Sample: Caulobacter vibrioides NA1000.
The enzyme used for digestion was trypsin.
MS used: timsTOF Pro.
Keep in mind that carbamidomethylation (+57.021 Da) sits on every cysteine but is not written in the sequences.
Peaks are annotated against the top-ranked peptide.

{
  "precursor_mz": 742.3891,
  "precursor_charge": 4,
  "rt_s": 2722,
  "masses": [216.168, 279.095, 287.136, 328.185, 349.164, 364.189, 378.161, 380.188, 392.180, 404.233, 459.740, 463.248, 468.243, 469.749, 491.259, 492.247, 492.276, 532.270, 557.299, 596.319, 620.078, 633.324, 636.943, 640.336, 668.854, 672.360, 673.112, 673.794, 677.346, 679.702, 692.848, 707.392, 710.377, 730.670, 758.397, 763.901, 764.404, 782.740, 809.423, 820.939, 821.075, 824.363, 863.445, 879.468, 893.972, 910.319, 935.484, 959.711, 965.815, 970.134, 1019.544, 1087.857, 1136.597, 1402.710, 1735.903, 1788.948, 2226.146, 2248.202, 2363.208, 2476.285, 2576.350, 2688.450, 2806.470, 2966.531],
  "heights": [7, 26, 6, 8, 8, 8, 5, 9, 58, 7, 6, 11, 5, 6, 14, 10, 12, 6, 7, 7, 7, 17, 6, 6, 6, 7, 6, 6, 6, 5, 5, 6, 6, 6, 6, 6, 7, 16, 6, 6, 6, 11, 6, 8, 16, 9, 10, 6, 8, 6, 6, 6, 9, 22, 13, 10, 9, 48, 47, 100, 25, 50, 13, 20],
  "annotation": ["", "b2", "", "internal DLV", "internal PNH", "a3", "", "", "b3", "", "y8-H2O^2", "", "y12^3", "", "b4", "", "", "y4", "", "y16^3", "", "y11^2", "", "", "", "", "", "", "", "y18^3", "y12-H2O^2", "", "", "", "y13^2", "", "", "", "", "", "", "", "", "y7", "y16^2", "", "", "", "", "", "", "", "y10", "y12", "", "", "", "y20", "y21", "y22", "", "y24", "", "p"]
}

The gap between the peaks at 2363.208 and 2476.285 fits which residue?
With a residue mass of 113.084, leucine or isoleucine (L/I) matches the gap of 113.077.

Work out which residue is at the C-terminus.
R = arginine.

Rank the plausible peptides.
1) YDLVLDPNHLGLTIHESIGHPLELDR	0.99

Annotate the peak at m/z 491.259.
That peak, m/z 491.259, is b4: the first 4 residues (YDLV), charge 1+.

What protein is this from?
Zinc metalloprotease (CCNA_02914, A0A0H3CAA6), residues 291 to 316.